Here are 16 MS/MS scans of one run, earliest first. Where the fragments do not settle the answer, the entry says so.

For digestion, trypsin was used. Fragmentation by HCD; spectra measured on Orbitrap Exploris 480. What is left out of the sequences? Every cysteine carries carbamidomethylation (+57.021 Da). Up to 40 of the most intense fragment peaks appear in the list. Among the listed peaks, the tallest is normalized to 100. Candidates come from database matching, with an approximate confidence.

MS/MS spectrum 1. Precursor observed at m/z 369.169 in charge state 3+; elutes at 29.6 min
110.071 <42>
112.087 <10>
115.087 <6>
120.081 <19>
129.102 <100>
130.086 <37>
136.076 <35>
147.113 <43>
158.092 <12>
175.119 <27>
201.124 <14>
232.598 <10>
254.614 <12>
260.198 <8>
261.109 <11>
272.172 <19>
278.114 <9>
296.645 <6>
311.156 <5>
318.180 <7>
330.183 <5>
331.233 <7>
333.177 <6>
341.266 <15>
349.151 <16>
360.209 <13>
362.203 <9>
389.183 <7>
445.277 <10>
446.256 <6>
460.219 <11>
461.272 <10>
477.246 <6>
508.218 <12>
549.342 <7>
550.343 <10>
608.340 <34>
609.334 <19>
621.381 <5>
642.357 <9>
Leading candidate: not identified

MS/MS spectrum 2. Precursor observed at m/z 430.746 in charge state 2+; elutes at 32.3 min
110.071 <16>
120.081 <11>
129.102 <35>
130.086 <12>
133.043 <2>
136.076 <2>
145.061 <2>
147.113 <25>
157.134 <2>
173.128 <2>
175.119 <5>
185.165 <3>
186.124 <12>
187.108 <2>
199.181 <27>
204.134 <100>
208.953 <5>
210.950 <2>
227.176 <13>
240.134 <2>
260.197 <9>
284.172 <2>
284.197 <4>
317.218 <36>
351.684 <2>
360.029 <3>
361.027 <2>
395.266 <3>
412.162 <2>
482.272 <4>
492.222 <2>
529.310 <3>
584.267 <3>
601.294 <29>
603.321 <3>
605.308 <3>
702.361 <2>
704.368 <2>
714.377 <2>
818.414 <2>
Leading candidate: unknown

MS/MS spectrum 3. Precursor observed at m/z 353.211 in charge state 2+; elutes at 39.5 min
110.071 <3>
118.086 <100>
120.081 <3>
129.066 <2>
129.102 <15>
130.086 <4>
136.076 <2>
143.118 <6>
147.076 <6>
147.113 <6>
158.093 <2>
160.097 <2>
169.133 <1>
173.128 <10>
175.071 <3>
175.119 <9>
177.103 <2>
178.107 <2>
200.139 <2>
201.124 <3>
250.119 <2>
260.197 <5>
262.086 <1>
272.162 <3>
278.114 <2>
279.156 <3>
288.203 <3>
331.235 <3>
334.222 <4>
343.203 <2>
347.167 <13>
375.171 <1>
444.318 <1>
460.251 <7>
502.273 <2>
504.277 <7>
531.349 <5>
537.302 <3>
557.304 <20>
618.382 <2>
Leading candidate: SSSIALK
Estimated confidence: 90%
Close rivals: none close
Residues the ladder does not order: none
Fragment annotation:
* 129.102 = y_1-H2O
* 147.076 = a_2
* 147.113 = y_1
* 531.349 = y_5
* 260.197 = y_2
* 130.086 = y_1-NH3
* 331.235 = y_3
* 175.071 = b_2
* 618.382 = y_6
* 444.318 = y_4
Probably co-isolated: M[Oxidation]NIKPLGDR, charge 3, m/z 353.86; its peaks: y_1 175.119, b_2 262.086, y_3 347.167, b_3 375.171, y_4 460.251, y_5 557.304

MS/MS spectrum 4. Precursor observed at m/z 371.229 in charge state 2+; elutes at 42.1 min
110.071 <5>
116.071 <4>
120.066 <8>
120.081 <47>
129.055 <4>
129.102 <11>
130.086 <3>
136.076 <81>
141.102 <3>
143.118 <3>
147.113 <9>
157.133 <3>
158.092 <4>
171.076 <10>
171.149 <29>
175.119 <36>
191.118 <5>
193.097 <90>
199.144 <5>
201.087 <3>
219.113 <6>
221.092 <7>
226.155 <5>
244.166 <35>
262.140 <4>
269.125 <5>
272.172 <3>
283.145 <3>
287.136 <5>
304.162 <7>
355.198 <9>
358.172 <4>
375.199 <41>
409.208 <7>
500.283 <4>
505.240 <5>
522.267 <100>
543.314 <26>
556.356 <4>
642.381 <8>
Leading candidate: VVGIEPK
Estimated confidence: 70%
Close rivals: none close
Fragment annotation:
* 244.166 = y_2
* 171.149 = a_2
* 543.314 = y_5
* 129.102 = y_1-H2O
* 355.198 = y_3-H2O
* 147.113 = y_1
* 642.381 = y_6
* 199.144 = b_2
* 226.155 = y_2-H2O
* 130.086 = y_1-NH3

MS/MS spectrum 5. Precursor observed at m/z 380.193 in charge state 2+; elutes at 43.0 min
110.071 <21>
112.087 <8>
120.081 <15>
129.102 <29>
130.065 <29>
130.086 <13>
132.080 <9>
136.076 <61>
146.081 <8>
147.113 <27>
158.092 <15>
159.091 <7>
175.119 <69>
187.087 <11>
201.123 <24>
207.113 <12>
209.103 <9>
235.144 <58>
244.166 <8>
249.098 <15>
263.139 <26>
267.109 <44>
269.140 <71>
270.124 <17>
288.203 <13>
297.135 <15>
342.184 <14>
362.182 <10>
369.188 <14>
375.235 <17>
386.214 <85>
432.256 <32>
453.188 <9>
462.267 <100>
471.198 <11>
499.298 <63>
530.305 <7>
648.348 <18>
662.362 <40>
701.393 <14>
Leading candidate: unidentified

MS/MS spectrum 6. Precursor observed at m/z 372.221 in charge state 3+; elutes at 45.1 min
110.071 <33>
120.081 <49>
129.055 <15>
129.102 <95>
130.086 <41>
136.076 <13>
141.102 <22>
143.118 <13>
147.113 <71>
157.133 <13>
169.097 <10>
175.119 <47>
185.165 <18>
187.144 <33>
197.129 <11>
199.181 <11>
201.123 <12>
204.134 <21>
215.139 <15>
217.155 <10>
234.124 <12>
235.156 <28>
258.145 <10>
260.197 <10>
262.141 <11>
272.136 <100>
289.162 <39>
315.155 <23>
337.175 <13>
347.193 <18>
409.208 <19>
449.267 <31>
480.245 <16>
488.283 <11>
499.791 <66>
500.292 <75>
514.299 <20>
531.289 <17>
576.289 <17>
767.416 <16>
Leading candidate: KLGVQELAEK
Estimated confidence: 55%
Close rivals: none close
Fragment annotation:
* 129.102 = y_1-H2O
* 147.113 = y_1
* 130.086 = y_1-NH3
* 141.102 = b_3-H2O++
* 347.193 = y_3
* 258.145 = y_2-H2O

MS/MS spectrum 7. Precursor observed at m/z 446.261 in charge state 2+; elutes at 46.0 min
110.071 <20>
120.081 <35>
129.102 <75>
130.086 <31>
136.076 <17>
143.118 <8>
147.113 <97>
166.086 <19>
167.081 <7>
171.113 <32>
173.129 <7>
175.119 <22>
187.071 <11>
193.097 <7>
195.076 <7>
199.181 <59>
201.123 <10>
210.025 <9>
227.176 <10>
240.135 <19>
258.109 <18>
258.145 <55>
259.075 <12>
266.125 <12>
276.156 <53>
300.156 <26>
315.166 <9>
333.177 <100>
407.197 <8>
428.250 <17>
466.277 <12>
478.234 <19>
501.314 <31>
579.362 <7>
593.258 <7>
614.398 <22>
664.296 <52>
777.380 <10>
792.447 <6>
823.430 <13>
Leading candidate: VSSLLSSAK
Estimated confidence: 55%
Close rivals: none close
Fragment annotation:
* 147.113 = y_1
* 129.102 = y_1-H2O
* 130.086 = y_1-NH3
* 201.123 = y_2-NH3
* 792.447 = y_8

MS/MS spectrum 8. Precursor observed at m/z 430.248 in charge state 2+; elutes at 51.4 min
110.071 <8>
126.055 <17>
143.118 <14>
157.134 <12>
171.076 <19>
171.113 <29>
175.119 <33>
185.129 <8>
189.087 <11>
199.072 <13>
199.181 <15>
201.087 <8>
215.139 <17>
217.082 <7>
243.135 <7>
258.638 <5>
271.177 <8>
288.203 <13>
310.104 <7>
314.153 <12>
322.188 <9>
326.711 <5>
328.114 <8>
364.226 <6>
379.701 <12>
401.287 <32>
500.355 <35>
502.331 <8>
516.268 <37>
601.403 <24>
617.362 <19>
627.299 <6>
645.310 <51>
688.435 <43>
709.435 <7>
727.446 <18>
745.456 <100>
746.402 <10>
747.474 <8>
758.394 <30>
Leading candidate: IEDLTLR
Estimated confidence: 75%
Close rivals: ITEDLIR (confidence 5%)
Fragment annotation under the best match:
* 175.119 = y_1
* 617.362 = y_5
* 215.139 = a_2
* 288.203 = y_2
* 746.402 = y_6
* 502.331 = y_4
* 271.177 = y_2-NH3
* 243.135 = b_2

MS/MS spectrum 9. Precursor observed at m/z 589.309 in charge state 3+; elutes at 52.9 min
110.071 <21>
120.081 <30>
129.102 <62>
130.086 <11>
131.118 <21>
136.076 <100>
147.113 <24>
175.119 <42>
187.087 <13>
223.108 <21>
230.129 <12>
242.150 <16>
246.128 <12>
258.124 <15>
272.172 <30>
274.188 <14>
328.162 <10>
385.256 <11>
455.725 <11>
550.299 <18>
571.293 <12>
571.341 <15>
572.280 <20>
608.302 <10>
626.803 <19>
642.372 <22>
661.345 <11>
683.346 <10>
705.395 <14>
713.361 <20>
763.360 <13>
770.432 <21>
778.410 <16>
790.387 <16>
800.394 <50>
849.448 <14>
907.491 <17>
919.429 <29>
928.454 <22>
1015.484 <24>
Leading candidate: EFKVEANVGSPQVAYK
Estimated confidence: 60%
Close rivals: none close
Fragment annotation:
* 136.076 = Y immonium
* 129.102 = y_1-H2O
* 800.394 = b_7-H2O
* 120.081 = F immonium
* 147.113 = y_1
* 849.448 = y_8
* 705.395 = y_6
* 130.086 = y_1-NH3

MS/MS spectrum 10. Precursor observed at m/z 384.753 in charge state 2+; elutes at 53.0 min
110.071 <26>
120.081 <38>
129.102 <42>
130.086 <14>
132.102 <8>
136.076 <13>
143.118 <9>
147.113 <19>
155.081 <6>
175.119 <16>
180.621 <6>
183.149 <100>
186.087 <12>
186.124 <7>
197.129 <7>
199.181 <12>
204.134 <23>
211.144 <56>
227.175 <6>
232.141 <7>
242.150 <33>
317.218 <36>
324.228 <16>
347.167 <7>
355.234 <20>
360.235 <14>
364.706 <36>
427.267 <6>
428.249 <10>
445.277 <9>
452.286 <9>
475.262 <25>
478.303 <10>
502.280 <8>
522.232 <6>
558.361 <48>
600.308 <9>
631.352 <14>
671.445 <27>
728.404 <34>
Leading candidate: LPIQVAK
Estimated confidence: 35%
Close rivals: PLIQVAK (confidence 10%)
Fragment annotation under the best match:
* 183.149 = a_2
* 211.144 = b_2
* 558.361 = y_5
* 129.102 = y_1-H2O
* 317.218 = y_3
* 147.113 = y_1
* 324.228 = b_3
* 130.086 = y_1-NH3
* 428.249 = y_4-NH3
* 445.277 = y_4
* 452.286 = b_4
* 427.267 = y_4-H2O
Probably co-isolated: VPLLPGVDGRK, charge 3, m/z 384.24; its peaks: b_2 197.129, y_3 360.235, y_4 475.262, y_6 631.352, y_7 728.404

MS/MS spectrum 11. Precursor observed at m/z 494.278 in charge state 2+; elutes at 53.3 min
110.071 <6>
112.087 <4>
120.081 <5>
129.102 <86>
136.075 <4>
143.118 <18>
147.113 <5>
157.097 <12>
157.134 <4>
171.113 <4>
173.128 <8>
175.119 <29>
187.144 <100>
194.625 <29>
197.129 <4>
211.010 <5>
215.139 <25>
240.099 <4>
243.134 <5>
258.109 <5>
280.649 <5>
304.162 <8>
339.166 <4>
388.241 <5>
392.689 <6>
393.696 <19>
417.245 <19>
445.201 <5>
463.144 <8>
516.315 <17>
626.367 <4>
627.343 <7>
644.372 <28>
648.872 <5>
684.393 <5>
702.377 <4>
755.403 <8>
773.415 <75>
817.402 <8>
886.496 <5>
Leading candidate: TLEQVLER
Estimated confidence: 98%
Close rivals: none close
Residues the ladder does not order: none
Fragment annotation:
* 187.144 = a_2
* 773.415 = y_6
* 175.119 = y_1
* 644.372 = y_5
* 215.139 = b_2
* 417.245 = y_3
* 516.315 = y_4
* 755.403 = y_6-H2O
* 304.162 = y_2
* 627.343 = y_5-NH3
* 243.134 = LE internal
* 258.109 = EQ internal
* 684.393 = b_6
* 886.496 = y_7
* 112.087 = R-NH3 immonium
* 240.099 = EQ-H2O internal
* 197.129 = b_2-H2O
* 626.367 = y_5-H2O

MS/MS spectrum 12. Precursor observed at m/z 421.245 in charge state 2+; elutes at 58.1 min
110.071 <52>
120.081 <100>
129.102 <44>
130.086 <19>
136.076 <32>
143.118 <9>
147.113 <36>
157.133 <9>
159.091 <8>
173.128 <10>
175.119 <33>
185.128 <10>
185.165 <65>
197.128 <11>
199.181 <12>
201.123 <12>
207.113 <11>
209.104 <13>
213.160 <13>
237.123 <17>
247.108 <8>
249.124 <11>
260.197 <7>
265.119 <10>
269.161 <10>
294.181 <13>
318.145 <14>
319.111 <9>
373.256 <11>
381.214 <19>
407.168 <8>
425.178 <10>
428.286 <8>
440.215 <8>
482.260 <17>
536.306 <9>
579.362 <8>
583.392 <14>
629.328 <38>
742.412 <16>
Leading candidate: VLFTSFK
Estimated confidence: 98%
Close rivals: none close
Residues the ladder does not order: none
Fragment annotation:
* 120.081 = F immonium
* 185.165 = a_2
* 129.102 = y_1-H2O
* 629.328 = y_5
* 147.113 = y_1
* 130.086 = y_1-NH3
* 381.214 = y_3
* 482.260 = y_4
* 742.412 = y_6
* 213.160 = b_2
* 294.181 = y_2
* 249.124 = FT internal

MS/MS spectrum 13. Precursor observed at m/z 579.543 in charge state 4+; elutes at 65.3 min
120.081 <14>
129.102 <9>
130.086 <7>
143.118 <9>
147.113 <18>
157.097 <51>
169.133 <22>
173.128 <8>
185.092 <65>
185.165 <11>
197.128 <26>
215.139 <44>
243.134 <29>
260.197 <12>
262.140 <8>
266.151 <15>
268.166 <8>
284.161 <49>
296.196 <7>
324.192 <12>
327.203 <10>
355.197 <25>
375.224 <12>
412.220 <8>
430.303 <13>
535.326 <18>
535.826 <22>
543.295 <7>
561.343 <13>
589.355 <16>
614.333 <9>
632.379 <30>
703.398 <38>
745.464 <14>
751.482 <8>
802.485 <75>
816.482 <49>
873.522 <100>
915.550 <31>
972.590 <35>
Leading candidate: TNYDHPFAFDNELLIQHLK
Estimated confidence: 60%
Close rivals: none close
Fragment annotation:
* 147.113 = y_1
* 120.081 = F immonium
* 260.197 = y_2
* 129.102 = y_1-H2O
* 751.482 = y_6
* 130.086 = y_1-NH3

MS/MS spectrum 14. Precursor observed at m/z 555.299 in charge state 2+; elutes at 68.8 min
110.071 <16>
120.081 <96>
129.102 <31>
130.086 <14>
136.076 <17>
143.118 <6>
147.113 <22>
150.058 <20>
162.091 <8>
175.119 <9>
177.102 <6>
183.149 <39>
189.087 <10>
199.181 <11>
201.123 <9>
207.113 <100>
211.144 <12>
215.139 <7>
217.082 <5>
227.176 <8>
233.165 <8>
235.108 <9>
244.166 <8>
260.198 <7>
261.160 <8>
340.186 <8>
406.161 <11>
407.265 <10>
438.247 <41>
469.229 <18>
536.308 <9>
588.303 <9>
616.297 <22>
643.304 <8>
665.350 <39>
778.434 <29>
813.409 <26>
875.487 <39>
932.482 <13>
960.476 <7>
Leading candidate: no peptide assigned

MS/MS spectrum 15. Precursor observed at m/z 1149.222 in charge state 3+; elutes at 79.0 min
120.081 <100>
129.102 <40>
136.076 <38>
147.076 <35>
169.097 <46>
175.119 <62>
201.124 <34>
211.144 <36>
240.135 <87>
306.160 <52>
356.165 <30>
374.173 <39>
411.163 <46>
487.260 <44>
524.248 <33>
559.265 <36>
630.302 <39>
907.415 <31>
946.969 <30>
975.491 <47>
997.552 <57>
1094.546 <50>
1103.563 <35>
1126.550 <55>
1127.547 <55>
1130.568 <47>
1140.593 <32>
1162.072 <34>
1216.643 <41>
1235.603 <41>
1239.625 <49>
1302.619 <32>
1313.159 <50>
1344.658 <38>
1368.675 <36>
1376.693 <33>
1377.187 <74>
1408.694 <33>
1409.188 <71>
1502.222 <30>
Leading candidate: GFPAAWGAFAFAPFDMVADTLRGTVPALM[Oxidation]DMR
Estimated confidence: 50%
Close rivals: GFPAAWGAFAFAPFDM[Oxidation]VADTLRGTVPALMDMR (confidence 40%)
Fragment annotation under the best match:
* 120.081 = F immonium
* 240.135 = PAA internal
* 1377.187 = y_26-CH4SO++ M+1
* 1409.188 = y_26++ M+1
* 175.119 = y_1
* 1126.550 = y_20++
* 306.160 = y_2
* 1094.546 = y_20-CH4SO++
* 1235.603 = y_22++
* 630.302 = b_6
* 1344.658 = y_24++
* 1162.072 = y_21++
* 1376.693 = y_26-CH4SO++
* 1408.694 = y_26++
* 946.969 = y_17++

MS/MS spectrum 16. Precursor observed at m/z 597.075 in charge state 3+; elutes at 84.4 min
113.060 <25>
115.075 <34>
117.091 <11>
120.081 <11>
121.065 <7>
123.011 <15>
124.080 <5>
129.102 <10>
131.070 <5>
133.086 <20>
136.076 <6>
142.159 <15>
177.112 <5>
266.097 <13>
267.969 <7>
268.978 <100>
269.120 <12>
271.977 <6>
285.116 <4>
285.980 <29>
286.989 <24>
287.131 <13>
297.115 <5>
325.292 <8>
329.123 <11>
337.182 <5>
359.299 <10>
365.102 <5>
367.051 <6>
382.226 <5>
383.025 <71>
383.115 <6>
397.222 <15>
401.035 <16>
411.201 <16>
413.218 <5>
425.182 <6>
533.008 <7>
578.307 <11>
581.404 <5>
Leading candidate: none found